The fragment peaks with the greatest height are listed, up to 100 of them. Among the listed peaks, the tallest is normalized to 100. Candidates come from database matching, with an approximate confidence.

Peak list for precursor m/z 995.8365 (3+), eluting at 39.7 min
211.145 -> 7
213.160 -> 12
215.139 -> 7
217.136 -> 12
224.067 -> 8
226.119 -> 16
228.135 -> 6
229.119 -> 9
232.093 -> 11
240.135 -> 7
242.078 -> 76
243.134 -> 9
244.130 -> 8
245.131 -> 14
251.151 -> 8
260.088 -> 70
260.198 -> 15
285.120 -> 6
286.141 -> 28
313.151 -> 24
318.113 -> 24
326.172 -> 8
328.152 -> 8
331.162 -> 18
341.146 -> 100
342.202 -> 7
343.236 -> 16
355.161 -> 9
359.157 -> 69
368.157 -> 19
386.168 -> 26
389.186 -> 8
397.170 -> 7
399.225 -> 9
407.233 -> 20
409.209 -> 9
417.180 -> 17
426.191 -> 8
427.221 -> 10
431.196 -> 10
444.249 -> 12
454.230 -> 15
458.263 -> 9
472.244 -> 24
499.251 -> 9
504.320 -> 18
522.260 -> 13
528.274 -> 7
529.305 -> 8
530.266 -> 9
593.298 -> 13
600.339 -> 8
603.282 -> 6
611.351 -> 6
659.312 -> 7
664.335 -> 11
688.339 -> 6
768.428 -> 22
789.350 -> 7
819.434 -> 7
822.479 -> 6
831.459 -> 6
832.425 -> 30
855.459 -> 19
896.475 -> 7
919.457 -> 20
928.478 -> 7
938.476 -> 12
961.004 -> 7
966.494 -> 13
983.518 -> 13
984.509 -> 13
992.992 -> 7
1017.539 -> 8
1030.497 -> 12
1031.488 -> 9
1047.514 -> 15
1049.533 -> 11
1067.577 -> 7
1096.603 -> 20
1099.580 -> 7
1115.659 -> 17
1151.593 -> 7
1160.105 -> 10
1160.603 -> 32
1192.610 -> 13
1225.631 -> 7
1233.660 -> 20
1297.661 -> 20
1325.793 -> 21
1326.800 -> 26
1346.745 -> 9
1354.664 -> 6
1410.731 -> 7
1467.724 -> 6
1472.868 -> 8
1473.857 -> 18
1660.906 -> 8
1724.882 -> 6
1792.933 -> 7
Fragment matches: 213.160 is internal VI, 215.139 is internal IE-CO, 217.136 is internal IM-CO, 226.119 is internal GSV-H2O, 228.135 is internal GGL, 229.119 is internal EV, 232.093 is a3+, 240.135 is internal PAA, 242.078 is b3-H2O+, 243.134 is internal IE, 244.130 is internal GSV, 245.131 is internal IM, 251.151 is internal LH, 260.088 is b3+, 260.198 is y2+, 286.141 is internal GEV, 313.151 is internal QSP, 318.113 is internal MGE, 331.162 is a4+, 341.146 is b4-H2O+, 342.202 is internal EVI, 343.236 is y3-CH4SO+, 359.157 is b4+, 399.225 is internal GEVI, 407.233 is y3+, 417.180 is internal MGEV, 431.196 is internal IMGE, 444.249 is a5+, 454.230 is b5-H2O+, 458.263 is y4-CH4SO+, 472.244 is b5+, 522.260 is y4+, 593.298 is y5+, 600.339 is y6-CH4SO+, 603.282 is b6+, 664.335 is y6+, 768.428 is y8-CH4SO+, 789.350 is b8+, 819.434 is y16++, 832.425 is y8+, 855.459 is y9-CH4SO+, 896.475 is y18-CH4SO++, 919.457 is y9+, 928.478 is y18++, 938.476 is y27+++, 961.004 is y19-CH4SO++, 983.518 is y10-CH4SO+, 992.992 is y19++, 1017.539 is y20-CH4SO++, 1030.497 is y10-NH3+, 1047.514 is y10+, 1049.533 is y20++, 1096.603 is y11-CH4SO+, 1160.603 is y11+, 1233.660 is y12-CH4SO+, 1297.661 is y12+, 1346.745 is y13-CH4SO+, 1410.731 is y13+, 1660.906 is y17-CH4SO+, 1724.882 is y17+
ID: DGSVIMGEVIEMSGGLLHIQSPAAADM(+15.99)IK
How sure: 99%
Backbone bonds with an ion: 22 of 28
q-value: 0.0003
Protein match: DUF481 domain-containing protein (NITMOv2_0200, A0A0K2G6T4)
Residues: 34-62

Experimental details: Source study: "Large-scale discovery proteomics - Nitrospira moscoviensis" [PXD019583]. The sample was taken from Nitrospira moscoviensis. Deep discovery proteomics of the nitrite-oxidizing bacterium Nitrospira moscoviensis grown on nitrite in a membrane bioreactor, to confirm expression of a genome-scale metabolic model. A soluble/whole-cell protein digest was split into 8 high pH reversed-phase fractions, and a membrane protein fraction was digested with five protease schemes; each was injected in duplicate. The sample: strain: M-1; genome: NZ_CP011801.1; material: cells; medium: NOB mineral salts medium with nitrite; setting: membrane bioreactor, steady state; extract: membrane protein fraction (DDM solubilised). The sample was digested using trypsin. MS used: Q Exactive.